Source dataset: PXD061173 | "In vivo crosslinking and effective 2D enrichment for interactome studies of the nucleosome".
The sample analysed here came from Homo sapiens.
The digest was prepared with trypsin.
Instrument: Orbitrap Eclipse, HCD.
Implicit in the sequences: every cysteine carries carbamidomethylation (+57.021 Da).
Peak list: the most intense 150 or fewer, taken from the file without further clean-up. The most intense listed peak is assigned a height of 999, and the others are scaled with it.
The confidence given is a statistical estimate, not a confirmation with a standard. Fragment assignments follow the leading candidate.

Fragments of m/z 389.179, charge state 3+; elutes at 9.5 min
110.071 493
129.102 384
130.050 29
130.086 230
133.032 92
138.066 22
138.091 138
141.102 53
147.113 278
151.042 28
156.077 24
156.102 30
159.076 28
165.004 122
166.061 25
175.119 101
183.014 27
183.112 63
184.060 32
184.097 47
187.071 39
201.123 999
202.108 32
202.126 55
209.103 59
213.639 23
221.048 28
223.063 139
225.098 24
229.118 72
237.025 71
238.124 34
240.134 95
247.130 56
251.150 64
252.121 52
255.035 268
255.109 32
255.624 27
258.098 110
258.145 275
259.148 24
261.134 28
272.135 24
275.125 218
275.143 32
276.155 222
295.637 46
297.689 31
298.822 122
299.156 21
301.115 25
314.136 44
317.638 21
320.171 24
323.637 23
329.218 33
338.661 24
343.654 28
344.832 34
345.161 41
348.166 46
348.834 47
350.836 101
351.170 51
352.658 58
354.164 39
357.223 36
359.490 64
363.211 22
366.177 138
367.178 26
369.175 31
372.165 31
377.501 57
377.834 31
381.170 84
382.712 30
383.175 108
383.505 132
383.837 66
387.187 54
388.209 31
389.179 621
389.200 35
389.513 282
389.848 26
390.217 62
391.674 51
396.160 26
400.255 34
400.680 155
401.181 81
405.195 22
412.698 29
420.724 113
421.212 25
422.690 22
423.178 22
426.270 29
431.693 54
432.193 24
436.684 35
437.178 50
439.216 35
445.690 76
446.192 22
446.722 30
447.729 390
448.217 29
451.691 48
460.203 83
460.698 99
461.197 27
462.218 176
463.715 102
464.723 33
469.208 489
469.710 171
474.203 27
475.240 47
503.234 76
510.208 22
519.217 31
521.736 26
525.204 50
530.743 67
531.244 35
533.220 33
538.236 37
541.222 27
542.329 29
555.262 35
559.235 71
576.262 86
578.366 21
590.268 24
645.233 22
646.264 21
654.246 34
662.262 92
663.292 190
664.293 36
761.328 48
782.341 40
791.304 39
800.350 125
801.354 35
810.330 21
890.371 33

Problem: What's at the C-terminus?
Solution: Lysine, written K.

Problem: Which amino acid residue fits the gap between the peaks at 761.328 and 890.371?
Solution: The step is 129.043; glutamate (E) has residue mass 129.043 and matches it.

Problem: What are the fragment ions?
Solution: [(147.113, "y1 +K"), (276.155, "y2 +E"), (405.195, "y3 +E"), (462.218, "y4 +G"), (576.262, "y5 +N"), (663.292, "y6 +S"), (800.350, "y7 +H"), (400.680, "y7 2+"), (469.208, "y8 2+ +H"), (350.836, "y9 3+ +L"), (229.118, "b2 +DL"), (366.177, "b3 +H"), (503.234, "b4 +H"), (252.121, "b4 2+"), (590.268, "b5 +S"), (295.637, "b5 2+"), (352.658, "b6 2+ +N"), (761.328, "b7 +G"), (381.170, "b7 2+"), (890.371, "b8 +E"), (445.690, "b8 2+"), (510.208, "b9 2+ +E"), (129.102, "y1-H2O"), (130.086, "y1-NH3"), (258.145, "y2-H2O"), (387.187, "y3-H2O"), (559.235, "y5-NH3"), (646.264, "y6-NH3"), (323.637, "y6-NH3 2+"), (782.341, "y7-H2O"), (391.674, "y7-H2O 2+"), (460.203, "y8-H2O 2+"), (460.698, "y8-NH3 2+"), (348.166, "b3-H2O"), (343.654, "b6-H2O 2+"), (372.165, "b7-H2O 2+"), (436.684, "b8-H2O 2+"), (437.178, "b8-NH3 2+"), (201.123, "a2"), (475.240, "a4"), (383.175, "parent-H2O 3+"), (383.505, "parent-NH3 3+"), (389.179, "parent 3+"), (159.076, "internal GE-CO"), (187.071, "internal GE"), (225.098, "internal HS"), (247.130, "internal HH-CO"), (251.150, "internal LH"), (275.125, "internal HH"), (301.115, "internal NGE"), (388.209, "internal LHH"), (396.160, "internal HSNG"), (110.071, "imm(H)"), (202.126, "a2 iso1"), (259.148, "y2-H2O iso1"), (351.170, "y9 3+ iso1"), (367.178, "b3 iso1"), (383.837, "parent-NH3 3+ iso1"), (389.513, "parent 3+ iso1"), (389.848, "parent 3+ iso2"), (401.181, "y7 2+ iso1"), (446.192, "b8 2+ iso1"), (461.197, "y8-NH3 2+ iso1"), (469.710, "y8 2+ iso1"), (664.293, "y6 iso1"), (801.354, "y7 iso1")]

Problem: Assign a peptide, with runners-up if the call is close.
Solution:
#1 DLHHSNGEEK | firm, 99%